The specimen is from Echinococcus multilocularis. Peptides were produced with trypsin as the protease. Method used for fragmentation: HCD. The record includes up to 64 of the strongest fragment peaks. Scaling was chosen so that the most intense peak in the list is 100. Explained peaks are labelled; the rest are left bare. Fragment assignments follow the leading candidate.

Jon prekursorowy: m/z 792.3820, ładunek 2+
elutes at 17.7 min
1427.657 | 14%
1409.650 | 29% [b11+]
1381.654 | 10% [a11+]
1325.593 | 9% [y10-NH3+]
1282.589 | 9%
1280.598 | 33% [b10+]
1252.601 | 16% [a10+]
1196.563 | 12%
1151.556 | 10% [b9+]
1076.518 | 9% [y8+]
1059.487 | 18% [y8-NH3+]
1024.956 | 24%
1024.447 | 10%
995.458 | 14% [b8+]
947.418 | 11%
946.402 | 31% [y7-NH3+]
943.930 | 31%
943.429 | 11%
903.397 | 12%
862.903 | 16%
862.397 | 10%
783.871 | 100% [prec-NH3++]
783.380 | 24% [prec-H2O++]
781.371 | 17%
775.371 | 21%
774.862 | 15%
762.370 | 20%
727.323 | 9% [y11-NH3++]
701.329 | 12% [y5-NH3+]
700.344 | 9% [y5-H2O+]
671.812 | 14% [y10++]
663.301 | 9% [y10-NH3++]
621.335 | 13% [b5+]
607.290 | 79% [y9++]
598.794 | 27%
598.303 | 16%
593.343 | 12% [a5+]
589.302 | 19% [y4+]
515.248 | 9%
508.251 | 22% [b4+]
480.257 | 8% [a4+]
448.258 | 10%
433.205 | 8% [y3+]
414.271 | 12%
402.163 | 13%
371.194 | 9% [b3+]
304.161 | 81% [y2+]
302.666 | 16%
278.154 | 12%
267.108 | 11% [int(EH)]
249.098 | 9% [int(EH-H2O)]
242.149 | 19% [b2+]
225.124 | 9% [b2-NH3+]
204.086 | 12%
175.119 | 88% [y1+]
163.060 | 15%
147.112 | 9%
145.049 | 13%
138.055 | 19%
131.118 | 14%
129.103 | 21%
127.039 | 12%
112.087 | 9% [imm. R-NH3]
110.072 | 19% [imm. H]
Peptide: LQEHLNMEREER 0.99
Chemical formula: C64H106N22O23S
Precursor mass error: -1.7 ppm
Explained intensity: 62%
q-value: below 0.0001
From protein: Serine:threonine protein phosphatase 2A 65 kDa (EmuJ_001104400, A0A068YJ33)
Location: 352-363